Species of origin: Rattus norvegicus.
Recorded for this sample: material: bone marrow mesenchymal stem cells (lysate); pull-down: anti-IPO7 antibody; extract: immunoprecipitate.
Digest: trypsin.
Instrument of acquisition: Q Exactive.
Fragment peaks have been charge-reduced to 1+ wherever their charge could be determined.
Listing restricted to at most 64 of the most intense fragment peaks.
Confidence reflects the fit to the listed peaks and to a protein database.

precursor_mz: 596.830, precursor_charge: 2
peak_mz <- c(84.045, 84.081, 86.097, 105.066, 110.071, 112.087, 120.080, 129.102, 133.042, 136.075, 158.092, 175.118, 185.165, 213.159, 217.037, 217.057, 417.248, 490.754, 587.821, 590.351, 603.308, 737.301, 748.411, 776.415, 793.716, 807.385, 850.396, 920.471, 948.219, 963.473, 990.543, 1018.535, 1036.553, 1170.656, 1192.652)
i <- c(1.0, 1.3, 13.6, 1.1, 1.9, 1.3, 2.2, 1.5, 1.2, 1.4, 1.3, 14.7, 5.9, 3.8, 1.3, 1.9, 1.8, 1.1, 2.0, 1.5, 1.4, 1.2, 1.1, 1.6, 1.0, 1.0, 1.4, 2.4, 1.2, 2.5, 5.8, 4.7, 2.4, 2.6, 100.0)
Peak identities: {"y1": 175.118, "y3": 417.248, "y5": 603.308, "y8^2+": 490.754, "b2": 213.159, "b5": 590.351, "b7": 776.415, "b9": 1018.535, "y1-NH3": 158.092, "y6-NH3": 737.301, "y7-NH3": 850.396, "y8-NH3": 963.473, "a2": 185.165, "a9": 990.543, "p-H2O^2+": 587.821, "p": 1192.652, "immonium E-H2O": 84.045, "immonium L/I": 86.097, "immonium R-NH3": 112.087}
Likeliest peptide: LVILEGELER with a sodium ion in place of a proton (+21.982 Da); the site is not settled
Match probability: 0.40
Close rivals: none close
Observed mass: 1191.645 Da